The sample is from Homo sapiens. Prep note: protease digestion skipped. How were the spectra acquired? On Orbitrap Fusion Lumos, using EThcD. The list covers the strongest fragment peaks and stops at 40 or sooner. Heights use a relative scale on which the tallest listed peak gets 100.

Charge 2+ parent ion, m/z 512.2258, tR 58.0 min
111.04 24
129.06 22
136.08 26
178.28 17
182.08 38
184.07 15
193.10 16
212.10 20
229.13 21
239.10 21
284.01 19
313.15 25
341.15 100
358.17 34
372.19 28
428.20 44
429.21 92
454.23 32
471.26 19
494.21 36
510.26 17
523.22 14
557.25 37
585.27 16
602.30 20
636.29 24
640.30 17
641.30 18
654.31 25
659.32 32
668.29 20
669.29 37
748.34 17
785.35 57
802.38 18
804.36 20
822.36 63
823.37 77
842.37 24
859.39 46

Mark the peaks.
- 136.08: Imm-Y
- 182.08: y1
- 212.10: internal PGG
- 239.10: y2
- 341.15: internal PGGE
- 372.19: c4
- 428.20: c5-H
- 429.21: c5
- 454.23: internal PGGEL
- 523.22: b6-H2O
- 557.25: c6-H
- 585.27: internal PGGELM
- 636.29: b7-H2O
- 654.31: b7
- 669.29: y6
- 785.35: b8
- 802.38: c8
- 823.37: y8
- 842.37: b9
- 859.39: c9

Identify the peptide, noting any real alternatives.
EAPGGELMGY, very high, 99%

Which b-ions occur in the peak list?
b7, b8 and b9.

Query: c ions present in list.
c4, c5, c8 and c9.